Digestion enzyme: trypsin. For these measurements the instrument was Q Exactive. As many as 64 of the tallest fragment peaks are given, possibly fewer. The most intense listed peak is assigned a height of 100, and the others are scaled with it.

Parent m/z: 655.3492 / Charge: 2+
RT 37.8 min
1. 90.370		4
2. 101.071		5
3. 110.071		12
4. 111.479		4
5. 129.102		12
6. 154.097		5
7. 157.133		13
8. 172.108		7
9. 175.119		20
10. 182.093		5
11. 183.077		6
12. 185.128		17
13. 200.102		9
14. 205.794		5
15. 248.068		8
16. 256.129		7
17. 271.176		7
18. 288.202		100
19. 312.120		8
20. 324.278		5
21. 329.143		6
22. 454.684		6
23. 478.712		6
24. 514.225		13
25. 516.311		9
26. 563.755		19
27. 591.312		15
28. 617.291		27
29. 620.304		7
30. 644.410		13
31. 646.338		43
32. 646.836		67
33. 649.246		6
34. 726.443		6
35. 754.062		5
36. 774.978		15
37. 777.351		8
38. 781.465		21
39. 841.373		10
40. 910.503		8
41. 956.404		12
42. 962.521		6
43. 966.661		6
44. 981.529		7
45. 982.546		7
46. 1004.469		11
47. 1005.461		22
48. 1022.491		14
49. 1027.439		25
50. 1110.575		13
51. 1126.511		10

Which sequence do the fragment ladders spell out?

Since the precursor at m/z 655.3492 has charge 2+, its neutral mass is 1308.684 Da.

The y series goes from the C-terminus, and its starting value is water plus a proton (19.018):
y1 175.119: +156.101 = R
y2 288.202: +113.083 = L/I
y4 516.311: +228.109 = possibly D + L/I, or E + V, or M + P
y5 644.410: +128.099 = K
y6 781.465: +137.055 = H
y7 910.503: +129.038 = E
y8 981.529: +71.026 = A
y9 1110.575: +129.046 = E
The gap from the last y ion to the whole peptide (MH+) is 199.12, which corresponds to possibly A + K

Take a proton (1.007) as the start and read the b series from the N-terminus:
b2 200.102: +199.095 = possibly A + Q
b3 329.143: +129.041 = E
b? 1022.491: +693.348 = a gap, not read here
Difference between MH+ less water and the last b ion: 269.19 = possibly L/I + R

These steps get as far as (199.095 Da)EAEHK(228.109 Da)LR, leaving the gaps open. L is written for L/I.

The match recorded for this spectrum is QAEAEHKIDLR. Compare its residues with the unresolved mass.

199.095 Da is QA, whose residues add up to 199.096.
228.109 Da is ID, whose residues add up to 228.111.
Its calculated mass is 1308.679 Da, and the precursor gives 1308.684.

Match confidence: firm, 99%
Peak identities:
101.071: a1
110.071: imm H
172.108: a2
175.119: y1
182.093: b2-H2O
183.077: b2-NH3
200.102: b2
271.176: y2-NH3
288.202: y2
312.120: b3-NH3
329.143: b3
516.311: y4
591.312: y10(2+)
644.410: y5
646.338: prec-H2O(2+)
646.836: prec-NH3(2+)
649.246: b6-NH3
777.351: b7-NH3
781.465: y6
910.503: y7
981.529: y8
1004.469: b9-H2O
1005.461: b9-NH3
1022.491: b9
1110.575: y9
Likely also present: ALVADSHPESER/2 at m/z 655.82, with b2 185.128, y7 841.373, y8 956.404, y9 1027.439, y10 1126.511